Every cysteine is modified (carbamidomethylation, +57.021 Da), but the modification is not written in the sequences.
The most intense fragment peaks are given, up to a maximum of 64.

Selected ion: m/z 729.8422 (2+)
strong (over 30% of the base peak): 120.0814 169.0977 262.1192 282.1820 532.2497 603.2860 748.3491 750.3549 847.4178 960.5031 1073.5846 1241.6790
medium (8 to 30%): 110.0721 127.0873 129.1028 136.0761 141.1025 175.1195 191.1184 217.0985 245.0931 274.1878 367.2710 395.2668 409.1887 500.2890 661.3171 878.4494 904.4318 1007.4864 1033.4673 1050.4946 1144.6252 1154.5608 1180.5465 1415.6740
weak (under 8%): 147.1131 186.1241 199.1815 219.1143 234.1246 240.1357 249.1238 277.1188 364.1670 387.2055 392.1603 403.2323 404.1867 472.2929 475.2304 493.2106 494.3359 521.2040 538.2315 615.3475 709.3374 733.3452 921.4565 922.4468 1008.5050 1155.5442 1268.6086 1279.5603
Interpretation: FNFEK(+43.01)FAGANDR [90%]
Calculated mass: 1457.6688 Da
Observed mass: 1457.670 Da
Assignments: 120.0814: immonium F | 175.1195: y1 | 234.1246: a2 | 245.0931: b2-NH3 | 262.1192: b2 | 392.1603: b3-NH3 | 404.1867: y3 | 409.1887: b3 | 475.2304: y4 | 521.2040: b4-NH3 | 532.2497: y5 | 538.2315: b4 | 603.2860: y6 | 709.3374: b5 | 750.3549: y7 | 904.4318: y8-NH3 | 921.4565: y8 | 1033.4673: y9-NH3 | 1050.4946: y9 | 1180.5465: y10-NH3

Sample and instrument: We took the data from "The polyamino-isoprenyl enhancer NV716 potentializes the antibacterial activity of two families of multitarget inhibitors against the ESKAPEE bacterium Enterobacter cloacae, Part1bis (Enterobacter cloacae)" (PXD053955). Organism: Enterobacter cloacae. Sample conditions: strain: ATCC 23355; material: cell lysate; extract: streptavidin enrichment of click-labelled proteins. Proteolysis was carried out with trypsin. Run on Q Exactive Plus. Fragments with a clear isotope pattern were recalculated as singly charged ions.